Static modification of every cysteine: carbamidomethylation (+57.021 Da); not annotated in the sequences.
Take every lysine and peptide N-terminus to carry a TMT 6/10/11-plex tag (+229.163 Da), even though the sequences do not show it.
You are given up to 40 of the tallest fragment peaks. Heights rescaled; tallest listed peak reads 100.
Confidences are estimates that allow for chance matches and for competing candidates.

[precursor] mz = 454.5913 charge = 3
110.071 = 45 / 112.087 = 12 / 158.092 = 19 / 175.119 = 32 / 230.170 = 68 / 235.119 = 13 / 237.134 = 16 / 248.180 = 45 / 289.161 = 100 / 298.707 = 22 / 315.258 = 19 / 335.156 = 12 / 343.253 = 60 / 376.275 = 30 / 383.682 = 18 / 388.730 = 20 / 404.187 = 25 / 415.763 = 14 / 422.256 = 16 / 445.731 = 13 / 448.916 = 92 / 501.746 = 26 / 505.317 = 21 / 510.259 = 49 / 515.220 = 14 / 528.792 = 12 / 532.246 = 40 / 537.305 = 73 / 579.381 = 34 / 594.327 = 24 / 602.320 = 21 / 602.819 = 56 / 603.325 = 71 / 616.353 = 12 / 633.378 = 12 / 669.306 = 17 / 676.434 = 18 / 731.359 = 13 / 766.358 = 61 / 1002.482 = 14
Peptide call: IPRPHQN(+0.98)GGR (prob. 99%)
Elemental formula: C55[13C]4H97N20[15N]O16; Calculated mass: 1360.7527 Da; Mass error: -0.4 ppm; Share of listed intensity explained: 74%; Source protein: Putative autophagy protein (CTHT_0002060, G0RZ84); Species: Chaetomium thermophilum; Precursor neutral mass: 1360.752 Da; Stretches of unproven order: P2-R3
Fragment assignments: y1 +R 175.12 | y3 +GG 289.16 | y4 +N(+0.98) 404.19 | y5 +Q 532.25 | y6 +H 669.31 | y6++ 335.16 | y7 +P 766.36 | y7++ 383.68 | y9++ +PR 510.26 | b1 +I 343.25 | b3++ +PR 298.71 | b5++ +PH 415.76 | b7++ +QN(+0.98) 537.31 | b9++ +GG 594.33 | y1-NH3 158.09 | y5-NH3 515.22 | y9-NH3 1002.48 | y9-NH3++ 501.75 | b3-NH3 579.38 | b4-NH3 676.43 | b7-NH3++ 528.79 | a1 315.26 | prec-NH3+++ 448.92 | internal-PH 235.12 | internal-PRPHQN(+0.98) 731.36 | immonium H 110.07 | immonium R-NH3 112.09 | whole tag 230.17

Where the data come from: Source species: Thermochaetoides thermophila. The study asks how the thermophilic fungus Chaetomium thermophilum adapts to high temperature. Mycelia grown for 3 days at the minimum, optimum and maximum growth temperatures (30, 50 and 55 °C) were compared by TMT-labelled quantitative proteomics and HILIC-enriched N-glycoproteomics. Sample details: strain: CGMCC 3.17990; material: mycelium; medium: CCM medium; time: 3 days growth; temperature: 30, 50 and 55 °C mixed in one TMT set; fraction: 1. The proteins had been digested by trypsin. Spectra were recorded on Q Exactive Plus using HCD fragmentation.